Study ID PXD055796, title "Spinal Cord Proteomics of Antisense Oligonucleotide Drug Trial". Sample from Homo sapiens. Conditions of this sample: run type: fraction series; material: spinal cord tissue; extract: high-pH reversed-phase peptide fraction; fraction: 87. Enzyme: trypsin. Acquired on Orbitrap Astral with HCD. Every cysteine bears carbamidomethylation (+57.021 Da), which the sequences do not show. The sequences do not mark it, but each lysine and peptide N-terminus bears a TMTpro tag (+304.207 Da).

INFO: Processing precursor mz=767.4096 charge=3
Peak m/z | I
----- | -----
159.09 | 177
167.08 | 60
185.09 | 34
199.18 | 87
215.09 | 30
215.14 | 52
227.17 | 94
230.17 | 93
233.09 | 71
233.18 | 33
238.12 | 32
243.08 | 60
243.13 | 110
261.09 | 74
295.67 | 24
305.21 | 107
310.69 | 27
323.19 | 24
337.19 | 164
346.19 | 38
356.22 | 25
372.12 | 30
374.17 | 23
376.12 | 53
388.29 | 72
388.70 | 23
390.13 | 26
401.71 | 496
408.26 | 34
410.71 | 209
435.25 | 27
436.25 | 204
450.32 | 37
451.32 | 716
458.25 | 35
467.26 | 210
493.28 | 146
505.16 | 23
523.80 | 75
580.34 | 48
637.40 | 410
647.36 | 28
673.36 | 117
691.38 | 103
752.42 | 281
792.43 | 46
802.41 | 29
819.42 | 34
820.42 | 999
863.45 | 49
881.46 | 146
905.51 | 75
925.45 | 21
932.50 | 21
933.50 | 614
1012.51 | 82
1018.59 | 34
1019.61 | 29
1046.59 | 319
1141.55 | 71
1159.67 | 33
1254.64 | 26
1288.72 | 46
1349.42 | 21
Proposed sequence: MGPTELLIEMEDWK
Conf.: confident
Mods: only the fixed ones | Molecular formula: C91[13C]14H168N18[15N]4O30S2 | Precursor error: -0.8 ppm | Intensity explained: 74% | Bonds covered: 12 of 13 | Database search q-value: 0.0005 | Taxon: Homo sapiens | Precursor neutral mass: 2299.207 Da | Order not fixed by the main ion series: P3-T4
Ion assignments: y1 451.32, y2 637.40, y3 752.42, y4 881.46, y5 1012.51, y6 1141.55, y7 1254.64, b1 436.25, b2 493.28, b4 691.38, b5 820.42, b6 933.50, b7 1046.59, b8 1159.67, b9 1288.72, y2-NH3^2 310.69, y4-H2O 863.45, b4-H2O 673.36, b5-H2O 802.41, a1 408.26, a5 792.43, a6 905.51, a7 1018.59, int(LL-CO) 199.18, int(EL-CO) 215.14, int(LL) 227.17, int(EM-CO) 233.09, int(EM-H2O) 243.08, int(EL) 243.13, int(EM) 261.09, int(ELL) 356.22, int(EME-H2O) 372.12, int(MED) 376.12, int(EME) 390.13, int(EMED) 505.16, imm. W 159.09, cleaved tag 305.21